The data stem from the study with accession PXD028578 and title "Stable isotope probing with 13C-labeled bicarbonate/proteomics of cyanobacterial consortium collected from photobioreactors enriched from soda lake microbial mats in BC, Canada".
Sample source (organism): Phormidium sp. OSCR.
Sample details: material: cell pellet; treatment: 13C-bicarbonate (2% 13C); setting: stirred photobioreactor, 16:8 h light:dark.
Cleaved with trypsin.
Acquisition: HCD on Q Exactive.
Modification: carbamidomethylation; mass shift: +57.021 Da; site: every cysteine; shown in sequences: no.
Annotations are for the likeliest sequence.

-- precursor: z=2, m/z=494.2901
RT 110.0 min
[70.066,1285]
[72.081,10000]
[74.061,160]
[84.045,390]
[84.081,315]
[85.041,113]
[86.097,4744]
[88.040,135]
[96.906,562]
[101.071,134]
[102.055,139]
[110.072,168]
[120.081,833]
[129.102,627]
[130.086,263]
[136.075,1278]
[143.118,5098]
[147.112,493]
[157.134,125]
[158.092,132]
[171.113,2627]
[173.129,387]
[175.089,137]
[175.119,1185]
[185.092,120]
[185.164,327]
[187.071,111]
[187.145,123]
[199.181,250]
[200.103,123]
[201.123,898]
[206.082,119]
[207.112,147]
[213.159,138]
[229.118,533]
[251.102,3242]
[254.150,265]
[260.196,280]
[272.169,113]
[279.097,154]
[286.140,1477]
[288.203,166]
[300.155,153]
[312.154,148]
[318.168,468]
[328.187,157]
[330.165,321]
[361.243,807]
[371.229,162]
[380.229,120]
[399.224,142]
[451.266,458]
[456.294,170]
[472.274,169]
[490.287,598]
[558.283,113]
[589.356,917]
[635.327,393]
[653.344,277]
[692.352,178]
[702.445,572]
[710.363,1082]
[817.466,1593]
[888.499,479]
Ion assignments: 147.11 y1 +K | 260.20 y2 +L | 361.24 y3 +T | 490.29 y4 +E | 589.36 y5 +V | 702.45 y6 +L | 817.47 y7 +D | 888.50 y8 +A | 171.11 b2 +VA | 286.14 b3 +D | 399.22 b4 +L | 129.10 y1-H2O | 130.09 y1-NH3 | 472.27 y4-H2O | 143.12 a2 | 371.23 a4 | 185.16 internal-LV-CO | 187.07 internal-AD | 201.12 internal-DL-CO | 213.16 internal-LV | 229.12 internal-DL | 300.16 internal-ADL | 312.15 internal-VET-H2O | 328.19 internal-DLV | 330.17 internal-VET | 72.08 imm(V) | 74.06 imm(T) | 84.05 imm(E-H2O) | 84.08 imm(K-NH3) | 86.10 imm(L/I) | 88.04 imm(D) | 102.06 imm(E)
Call: VADLVETLK
Estimated probability: 99%
Formula: C44H78N10O15
Calculated mass: 986.5648 Da
Matched intensity: 71%
Residues whose order the peaks leave open: none